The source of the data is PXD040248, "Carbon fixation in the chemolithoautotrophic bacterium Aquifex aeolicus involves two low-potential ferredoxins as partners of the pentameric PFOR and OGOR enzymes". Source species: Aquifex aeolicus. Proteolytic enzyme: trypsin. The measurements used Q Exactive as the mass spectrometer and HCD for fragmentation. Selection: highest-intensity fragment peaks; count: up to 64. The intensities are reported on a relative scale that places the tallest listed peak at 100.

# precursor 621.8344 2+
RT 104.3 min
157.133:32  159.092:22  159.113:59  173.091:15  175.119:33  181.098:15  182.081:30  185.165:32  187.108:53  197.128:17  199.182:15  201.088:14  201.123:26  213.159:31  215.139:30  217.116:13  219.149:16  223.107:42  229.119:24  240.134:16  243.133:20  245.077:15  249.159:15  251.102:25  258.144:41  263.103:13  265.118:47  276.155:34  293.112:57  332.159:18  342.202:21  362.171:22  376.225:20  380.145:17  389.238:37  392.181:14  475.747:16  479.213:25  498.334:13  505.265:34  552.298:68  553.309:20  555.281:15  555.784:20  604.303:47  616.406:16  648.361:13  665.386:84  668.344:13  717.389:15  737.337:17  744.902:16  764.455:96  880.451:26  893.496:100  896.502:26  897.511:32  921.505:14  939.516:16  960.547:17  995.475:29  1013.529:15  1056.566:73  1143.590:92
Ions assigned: a2 (159.113); internal VL-CO (185.165); b2 (187.108); internal EV-CO (201.123); internal VL (213.159); internal IE-CO (215.139); internal SY-CO (223.107); internal EV (229.119); internal IE (243.133); internal SY (251.102); y2-H2O (258.144); internal YE-CO (265.118); y2 (276.155); internal YE (293.112); b3-H2O (332.159); internal EVL (342.202); internal VLY (376.225); internal SYE (380.145); y3 (389.238); internal YEV (392.181); b4 (479.213); internal YEVL (505.265); y4 (552.298); y5-NH3 (648.361); y5 (665.386); y6 (764.455); y7 (893.496); y8 (1056.566); y9 (1143.590)
Leading candidate: VSYEVLYIEK
Match confidence: confident, 99%
Formula: C59H91N11O18 | Precursor mass error: -0.1 ppm | Backbone bonds with an ion: 8 of 9 | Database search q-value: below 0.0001 | Species: Aquifex aeolicus | Neutral mass: 1241.654 Da | Stretches of unproven order: E9-K10